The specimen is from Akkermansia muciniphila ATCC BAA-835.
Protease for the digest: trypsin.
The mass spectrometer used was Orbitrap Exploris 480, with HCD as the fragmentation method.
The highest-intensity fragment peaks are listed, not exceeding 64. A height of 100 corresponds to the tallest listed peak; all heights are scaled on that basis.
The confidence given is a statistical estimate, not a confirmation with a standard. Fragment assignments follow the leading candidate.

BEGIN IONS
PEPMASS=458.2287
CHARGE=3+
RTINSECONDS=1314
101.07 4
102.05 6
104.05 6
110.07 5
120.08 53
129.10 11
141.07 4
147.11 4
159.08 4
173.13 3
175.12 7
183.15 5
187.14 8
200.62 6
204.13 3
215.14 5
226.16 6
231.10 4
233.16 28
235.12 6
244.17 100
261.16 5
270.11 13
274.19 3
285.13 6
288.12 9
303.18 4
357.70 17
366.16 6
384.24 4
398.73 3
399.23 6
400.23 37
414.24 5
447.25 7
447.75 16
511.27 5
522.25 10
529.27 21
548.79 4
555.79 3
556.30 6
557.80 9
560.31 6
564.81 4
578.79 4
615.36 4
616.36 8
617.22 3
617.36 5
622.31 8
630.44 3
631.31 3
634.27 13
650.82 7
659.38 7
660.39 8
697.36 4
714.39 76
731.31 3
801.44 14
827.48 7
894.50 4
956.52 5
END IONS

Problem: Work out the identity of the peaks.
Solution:
imm E	102.05
imm M	104.05
y(1)	175.12
y(4)^2	200.62
y(3)	303.18
b(6)^2	366.16
y(4)	400.23
y(5)-18	511.27
y(5)	529.27
b(5)	634.27
b(6)	731.31

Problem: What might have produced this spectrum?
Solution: MKMENPLEPAGR
P(correct): 0.99